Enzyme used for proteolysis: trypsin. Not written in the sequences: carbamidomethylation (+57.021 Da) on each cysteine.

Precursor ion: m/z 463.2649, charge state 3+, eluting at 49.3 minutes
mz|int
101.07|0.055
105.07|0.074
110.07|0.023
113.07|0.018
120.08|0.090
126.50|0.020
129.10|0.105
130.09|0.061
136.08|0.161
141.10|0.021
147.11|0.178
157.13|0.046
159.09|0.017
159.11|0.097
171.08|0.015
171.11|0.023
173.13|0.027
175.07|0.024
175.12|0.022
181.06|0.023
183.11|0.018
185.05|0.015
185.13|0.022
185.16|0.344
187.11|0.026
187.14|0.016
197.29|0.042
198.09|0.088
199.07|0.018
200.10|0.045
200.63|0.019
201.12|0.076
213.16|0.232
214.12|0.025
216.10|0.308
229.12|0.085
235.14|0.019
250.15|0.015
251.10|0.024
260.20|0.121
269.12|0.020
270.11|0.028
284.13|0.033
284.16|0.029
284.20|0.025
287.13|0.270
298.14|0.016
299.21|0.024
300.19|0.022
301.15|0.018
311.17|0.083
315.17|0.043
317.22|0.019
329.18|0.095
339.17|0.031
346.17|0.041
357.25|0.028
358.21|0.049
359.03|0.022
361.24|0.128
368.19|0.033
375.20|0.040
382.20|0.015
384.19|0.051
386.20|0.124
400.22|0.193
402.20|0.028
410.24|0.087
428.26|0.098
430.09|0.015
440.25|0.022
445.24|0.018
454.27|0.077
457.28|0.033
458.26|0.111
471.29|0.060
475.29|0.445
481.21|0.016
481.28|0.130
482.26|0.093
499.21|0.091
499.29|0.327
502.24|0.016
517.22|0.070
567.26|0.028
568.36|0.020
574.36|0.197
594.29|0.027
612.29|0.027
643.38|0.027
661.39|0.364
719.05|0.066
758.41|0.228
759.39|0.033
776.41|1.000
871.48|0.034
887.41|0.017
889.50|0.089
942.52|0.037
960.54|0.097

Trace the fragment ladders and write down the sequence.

Precursor m/z 463.2649 at 3+ works out to 1386.773 Da neutral mass.

The y-ion series, read from the C-terminus, with a start of 19.018 (water plus a proton):
y1 147.11: +128.09 = K
y2 260.20: +113.09 = L/I
y3 361.24: +101.04 = T
y4 475.29: +114.05 = N
y5 574.36: +99.07 = V
y6 661.39: +87.03 = S
y7 776.41: +115.02 = D
y8 889.50: +113.09 = L/I
y9 960.54: +71.04 = A
Delta mass, final y ion to intact peptide (MH+): 427.24 = an unassigned stretch

b-ion ladder, read starting at the N-terminus, from a single proton (1.007):
b2 213.16: +212.15 = a mass that would fit L/I + V
b3 300.19: +87.03 = S
b5 499.29: +199.10 = a mass that would fit A + Q

From b 300.19, y 960.54 and the neutral mass: 128.06 = Q

These steps get as far as {212.15}SQALDSVNTLK, leaving the gaps open. Leu and Ile weigh the same, so both are written L.

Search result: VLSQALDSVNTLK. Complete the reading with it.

The gap of 212.15 is VL, calculated 212.152.
The whole peptide comes to 1386.772 Da, against 1386.773 measured.

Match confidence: confident
Peak annotations: 147.11 y1 | 260.20 y2 | 361.24 y3 | 475.29 y4 | 574.36 y5 | 661.39 y6 | 776.41 y7 | 889.50 y8 | 960.54 y9 | 213.16 b2 | 300.19 b3 | 499.29 b5 | 129.10 y1-H2O | 130.09 y1-NH3 | 457.28 y4-H2O | 458.26 y4-NH3 | 643.38 y6-H2O | 758.41 y7-H2O | 759.39 y7-NH3 | 871.48 y8-H2O | 942.52 y9-H2O | 410.24 b4-H2O | 481.28 b5-H2O | 482.26 b5-NH3 | 185.16 a2 | 471.29 a5 | 157.13 AL-CO internal | 159.11 SV-CO internal | 173.13 LS-CO internal | 183.11 LS-H2O internal | 185.13 AL internal | 187.11 SV internal | 198.09 SQ-H2O internal | 200.10 QA internal | 201.12 LS internal | 214.12 VN internal | 216.10 SQ internal | 229.12 LD internal | 269.12 SQA-H2O internal | 287.13 SQA internal | 301.15 SVN internal | 311.17 LSQ-H2O internal | 315.17 VNT internal | 329.18 LSQ internal | 400.22 LSQA internal | 402.20 SVNT internal | 101.07 immonium Q